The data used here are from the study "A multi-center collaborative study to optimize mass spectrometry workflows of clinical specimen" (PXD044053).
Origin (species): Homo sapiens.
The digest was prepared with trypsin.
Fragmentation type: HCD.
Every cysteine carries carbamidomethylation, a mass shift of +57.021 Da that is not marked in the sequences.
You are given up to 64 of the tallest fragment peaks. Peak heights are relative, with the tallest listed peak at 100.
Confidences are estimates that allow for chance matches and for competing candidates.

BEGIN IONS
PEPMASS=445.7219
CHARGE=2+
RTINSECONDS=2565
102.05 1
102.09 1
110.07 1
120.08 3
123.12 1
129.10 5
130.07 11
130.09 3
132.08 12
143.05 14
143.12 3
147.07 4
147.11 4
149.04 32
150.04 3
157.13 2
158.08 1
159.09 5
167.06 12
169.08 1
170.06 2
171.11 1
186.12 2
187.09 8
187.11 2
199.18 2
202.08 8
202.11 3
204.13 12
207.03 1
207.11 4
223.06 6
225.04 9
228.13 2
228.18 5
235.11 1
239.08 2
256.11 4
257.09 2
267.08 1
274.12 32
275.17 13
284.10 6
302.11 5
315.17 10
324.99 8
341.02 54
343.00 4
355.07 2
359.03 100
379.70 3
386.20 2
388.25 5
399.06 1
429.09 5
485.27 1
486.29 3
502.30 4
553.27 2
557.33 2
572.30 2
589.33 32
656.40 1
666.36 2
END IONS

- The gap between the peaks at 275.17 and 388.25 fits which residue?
  The gap comes to 113.08. The residue that fits is leucine or isoleucine (L/I), residue mass 113.08.

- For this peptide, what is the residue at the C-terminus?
  That is lysine (K).

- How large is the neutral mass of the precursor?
  Computed: 889.429 Da. Method: (m/z − 1.00728) × 2.

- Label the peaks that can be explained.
  147.11	y1 +K
204.13	y2 +G
275.17	y3 +A
388.25	y4 +L
502.30	y5 +N
589.33	y6 +S
302.11	b2 +DW
129.10	y1-H2O
130.09	y1-NH3
186.12	y2-H2O
187.11	y2-NH3
485.27	y5-NH3
572.30	y6-NH3
379.70	y7-NH3²⁺
284.10	b2-H2O
274.12	a2
315.17	SNL internal
386.20	SNLA internal
159.09	imm(W)

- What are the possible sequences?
  1) DWSNLAGK, 99%

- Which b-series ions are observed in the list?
  b2.